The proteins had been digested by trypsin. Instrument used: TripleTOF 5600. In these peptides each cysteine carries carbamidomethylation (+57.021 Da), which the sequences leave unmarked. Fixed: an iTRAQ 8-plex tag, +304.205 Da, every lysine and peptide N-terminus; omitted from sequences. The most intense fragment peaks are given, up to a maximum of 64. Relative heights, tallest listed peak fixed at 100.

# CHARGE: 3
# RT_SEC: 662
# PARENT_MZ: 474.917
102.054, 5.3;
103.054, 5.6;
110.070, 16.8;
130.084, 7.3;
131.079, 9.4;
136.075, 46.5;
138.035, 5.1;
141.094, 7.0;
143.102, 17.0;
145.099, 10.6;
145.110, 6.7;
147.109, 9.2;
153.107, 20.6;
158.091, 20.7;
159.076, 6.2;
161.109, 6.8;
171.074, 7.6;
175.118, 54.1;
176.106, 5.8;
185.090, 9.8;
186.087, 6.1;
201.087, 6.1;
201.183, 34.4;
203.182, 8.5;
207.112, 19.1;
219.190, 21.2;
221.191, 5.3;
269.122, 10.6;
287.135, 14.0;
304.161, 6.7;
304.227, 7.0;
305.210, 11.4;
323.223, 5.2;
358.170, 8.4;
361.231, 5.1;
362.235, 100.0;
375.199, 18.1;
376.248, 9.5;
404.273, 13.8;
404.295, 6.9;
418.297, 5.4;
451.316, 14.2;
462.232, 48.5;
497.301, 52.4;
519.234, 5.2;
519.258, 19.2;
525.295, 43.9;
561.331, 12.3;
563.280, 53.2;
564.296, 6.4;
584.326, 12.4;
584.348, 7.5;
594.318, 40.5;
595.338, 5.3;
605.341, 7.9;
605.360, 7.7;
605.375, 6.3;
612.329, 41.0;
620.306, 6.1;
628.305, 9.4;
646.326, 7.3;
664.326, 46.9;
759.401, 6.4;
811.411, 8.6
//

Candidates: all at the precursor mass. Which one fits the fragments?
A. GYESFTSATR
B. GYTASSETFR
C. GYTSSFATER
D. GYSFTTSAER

GYSFTTSAER, candidate D.

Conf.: 99%
Fragment assignments:
Imm-E 102.05
Imm-Y 136.08
y1-17 158.09
int SA 159.08
y1 175.12
int AE 201.09
y2-17 287.14
y2 304.16
y3-17 358.17
b1 362.24
y3 375.20
y4 462.23
a2 497.30
b2 525.30
y5 563.28
b3-18 594.32
b3 612.33
y6 664.33
b4 759.40